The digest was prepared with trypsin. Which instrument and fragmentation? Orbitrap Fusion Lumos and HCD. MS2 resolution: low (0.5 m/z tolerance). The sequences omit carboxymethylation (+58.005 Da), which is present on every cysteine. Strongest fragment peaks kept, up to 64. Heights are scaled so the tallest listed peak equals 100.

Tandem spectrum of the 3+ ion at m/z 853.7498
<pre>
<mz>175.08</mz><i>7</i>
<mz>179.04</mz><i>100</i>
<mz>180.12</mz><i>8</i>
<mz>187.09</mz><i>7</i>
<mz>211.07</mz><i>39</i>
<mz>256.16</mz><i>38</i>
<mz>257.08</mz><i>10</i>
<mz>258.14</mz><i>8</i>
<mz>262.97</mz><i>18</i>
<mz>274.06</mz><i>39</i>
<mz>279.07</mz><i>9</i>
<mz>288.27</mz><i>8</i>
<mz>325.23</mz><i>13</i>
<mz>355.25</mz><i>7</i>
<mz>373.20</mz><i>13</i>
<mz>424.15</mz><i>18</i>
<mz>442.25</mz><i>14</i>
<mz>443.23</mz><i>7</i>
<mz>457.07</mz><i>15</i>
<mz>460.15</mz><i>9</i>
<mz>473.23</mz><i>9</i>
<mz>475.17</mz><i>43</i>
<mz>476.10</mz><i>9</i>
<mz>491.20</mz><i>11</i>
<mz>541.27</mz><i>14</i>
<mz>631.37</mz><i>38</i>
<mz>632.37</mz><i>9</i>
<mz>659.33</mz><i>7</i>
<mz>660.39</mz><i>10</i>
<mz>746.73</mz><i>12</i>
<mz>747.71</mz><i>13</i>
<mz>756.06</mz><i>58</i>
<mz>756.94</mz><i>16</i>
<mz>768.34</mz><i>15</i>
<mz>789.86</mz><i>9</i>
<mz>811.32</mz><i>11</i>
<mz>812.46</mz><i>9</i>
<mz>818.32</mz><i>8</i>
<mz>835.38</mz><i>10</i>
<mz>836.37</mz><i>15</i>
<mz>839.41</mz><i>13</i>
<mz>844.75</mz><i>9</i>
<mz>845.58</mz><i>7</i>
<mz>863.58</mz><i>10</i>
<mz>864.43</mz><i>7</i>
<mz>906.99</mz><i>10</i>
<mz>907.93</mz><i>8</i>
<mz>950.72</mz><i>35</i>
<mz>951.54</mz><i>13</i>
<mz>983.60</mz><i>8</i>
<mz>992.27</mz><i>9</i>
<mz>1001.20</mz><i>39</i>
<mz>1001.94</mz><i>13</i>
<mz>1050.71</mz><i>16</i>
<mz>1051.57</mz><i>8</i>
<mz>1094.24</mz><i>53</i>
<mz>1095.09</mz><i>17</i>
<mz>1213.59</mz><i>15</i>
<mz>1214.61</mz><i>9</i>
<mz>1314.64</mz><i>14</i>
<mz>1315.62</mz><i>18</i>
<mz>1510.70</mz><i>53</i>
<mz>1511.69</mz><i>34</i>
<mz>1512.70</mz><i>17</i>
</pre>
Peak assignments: 175.08 -> b(2)+ | 187.09 -> b(4)++ | 256.16 -> b(3)-H2O+ | 274.06 -> b(3)+ | 355.25 -> b(4)-H2O+ | 373.20 -> b(4)+ | 442.25 -> b(5)-H2O+ | 460.15 -> b(5)+ | 631.37 -> y(6)+ | 632.37 -> y(6)+ isotope | 660.39 -> b(7)+ | 756.06 -> y(14)++ | 768.34 -> y(7)+ | 839.41 -> y(8)+ | 863.58 -> y(16)++ | 906.99 -> y(17)++ | 950.72 -> y(18)++ | 1001.20 -> y(19)++ | 1050.71 -> y(20)++ | 1094.24 -> y(21)++ | 1213.59 -> y(11)+ | 1214.61 -> y(11)+ isotope | 1314.64 -> y(12)+ | 1510.70 -> y(14)+ | 1511.69 -> y(14)+ isotope
Peptide matches:
- SSVVSVTSSSQPVTCNVAHPATNTK	0.99
Elemental formula: C105H175N31O41S; Calculated monoisotopic mass: 2558.2282 Da; Intensity explained: 49%; Observed mass: 2558.228 Da; Peptide ends: one end was not made by the enzyme; Residues the ladder does not order: S10-Q11, P12-V13, C15-V17, P20-K25